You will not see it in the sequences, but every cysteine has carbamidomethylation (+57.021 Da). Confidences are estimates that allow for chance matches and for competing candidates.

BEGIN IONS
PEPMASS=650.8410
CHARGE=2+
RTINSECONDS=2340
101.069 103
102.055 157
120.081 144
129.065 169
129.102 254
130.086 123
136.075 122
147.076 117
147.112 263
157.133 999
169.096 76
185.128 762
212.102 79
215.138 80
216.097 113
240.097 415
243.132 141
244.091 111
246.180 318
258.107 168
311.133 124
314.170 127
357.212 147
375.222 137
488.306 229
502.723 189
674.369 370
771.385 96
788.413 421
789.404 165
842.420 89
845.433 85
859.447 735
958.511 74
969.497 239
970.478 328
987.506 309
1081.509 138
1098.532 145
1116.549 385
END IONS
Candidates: {"ALEQANGELEVK": "99%"}
Modified residues: none | Error: +0.3 ppm | Bonds covered: 9 of 11 | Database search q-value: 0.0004 | Species: Mus musculus | Measured neutral mass: 1299.667 Da
Peak annotations:
* 157.133 = a2
* 185.128 = b2
* 859.447 = y8
* 788.413 = y7
* 240.097 = internal EQ-H2O
* 1116.549 = y10
* 674.369 = y6
* 970.478 = y9-NH3
* 246.180 = y2
* 987.506 = y9
* 147.112 = y1
* 129.102 = y1-H2O
* 969.497 = y9-H2O
* 488.306 = y4
* 258.107 = internal EQ
* 102.055 = immonium E
* 357.212 = y3-H2O
* 1098.532 = y10-H2O
* 243.132 = internal LE
* 375.222 = y3
* 314.170 = b3
* 130.086 = y1-NH3
* 771.385 = y7-NH3
* 842.420 = y8-NH3
* 215.138 = internal LE-CO

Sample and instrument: The biological material was derived from Mus musculus. Enzyme: none (no digestion step). Instrument of acquisition: Q Exactive.